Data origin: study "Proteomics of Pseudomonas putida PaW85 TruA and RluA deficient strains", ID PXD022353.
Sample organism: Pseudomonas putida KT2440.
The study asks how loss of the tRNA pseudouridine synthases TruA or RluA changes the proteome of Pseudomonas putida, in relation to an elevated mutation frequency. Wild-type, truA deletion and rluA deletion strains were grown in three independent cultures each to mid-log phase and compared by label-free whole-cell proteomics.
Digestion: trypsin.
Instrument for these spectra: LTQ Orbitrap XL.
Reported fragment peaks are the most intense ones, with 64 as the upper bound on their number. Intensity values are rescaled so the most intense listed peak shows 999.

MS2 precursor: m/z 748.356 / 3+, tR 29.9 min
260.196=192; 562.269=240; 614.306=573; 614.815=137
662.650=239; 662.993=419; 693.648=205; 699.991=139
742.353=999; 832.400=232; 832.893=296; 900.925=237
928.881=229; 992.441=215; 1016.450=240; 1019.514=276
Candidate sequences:
1) AADGKHHSPDHAHEYSDKLK (90%)
Formula: C96H143N31O32 | Theoretical neutral mass: 2242.0515 Da | Explained intensity: 66% | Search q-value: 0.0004 | From protein: Ribosomal silencing factor RsfS (rsfS, Q88DL6) | Position in protein: 117-136 | Species: Pseudomonas putida | Precursor neutral mass: 2242.046 Da | Order not fixed by the main ion series: A1-K5, H7-D10, H11-A12, H13-K18, L19-K20
Fragment matches: 260.196 = y2 | 562.269 = b6-H2O | 614.306 = y10^2 | 742.353 = precursor-H2O^3 | 832.400 = y14^2 | 900.925 = y15^2 | 992.441 = b18^2 | 1016.450 = b10 | 1019.514 = y8